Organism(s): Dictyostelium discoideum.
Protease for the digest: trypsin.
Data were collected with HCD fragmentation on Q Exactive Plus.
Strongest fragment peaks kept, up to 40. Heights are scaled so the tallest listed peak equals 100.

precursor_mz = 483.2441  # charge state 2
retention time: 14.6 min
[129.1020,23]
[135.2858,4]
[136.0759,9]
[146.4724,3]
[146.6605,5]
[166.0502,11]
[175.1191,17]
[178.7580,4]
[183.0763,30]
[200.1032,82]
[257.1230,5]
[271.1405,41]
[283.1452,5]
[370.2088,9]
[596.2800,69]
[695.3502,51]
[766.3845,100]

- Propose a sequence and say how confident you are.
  {"AQAVGSNYR": "very strong"}

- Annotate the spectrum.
  - imm(Y), 136.08
- y1, 175.12
- b2-NH3, 183.08
- b2, 200.10
- b3, 271.14
- b4, 370.21
- y5, 596.28
- y6, 695.35
- y7, 766.38